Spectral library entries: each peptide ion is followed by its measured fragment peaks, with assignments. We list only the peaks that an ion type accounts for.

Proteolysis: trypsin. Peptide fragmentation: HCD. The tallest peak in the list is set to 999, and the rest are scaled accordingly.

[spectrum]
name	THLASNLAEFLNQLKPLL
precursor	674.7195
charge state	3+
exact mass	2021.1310
M/Z	INTENSITY	Ion
101.071	67	imm Q
102.055	156	imm E
110.071	50	imm H
120.081	999	imm F
132.102	137	y1
157.134	34	int. LA-28
183.149	312	int. PL-28
185.129	33	int. LA
201.087	89	int. AE
211.144	283	int. PL
228.135	59	int. NL
233.165	81	int. FL-28
239.114	246	b2
242.150	40	int. QL
242.187	92	int. LK
243.109	305	int. NQ
245.186	87	y2
261.160	36	int. FL
339.239	43	int. LKP
342.239	397	y3
352.198	183	b3
356.193	289	int. LNQ
369.201	98	b7(2+)
375.203	31	int. FLN
404.720	98	b8(2+)
423.236	112	b4
452.323	45	y4-18
469.240	58	b9(2+)
469.278	41	int. LNQL
470.334	233	y4
492.257	34	b5-18
503.262	42	int. FLNQ
510.268	46	b5
542.776	32	b10(2+)
583.418	77	y5
606.300	134	b6-18
624.310	393	b6
694.446	39	y6-17
709.401	62	a7
711.477	34	y6
719.385	49	b7-18
720.369	58	b13(2+)
737.395	456	b7
791.401	33	b8-17
808.430	254	b8
825.521	138	y7
909.481	39	a9
919.464	34	b9-18
920.453	43	b9-17
937.475	565	b9
938.602	51	y8
1056.549	34	a10
1084.543	222	b10
1197.625	58	b11
Confidence: very strong, 99%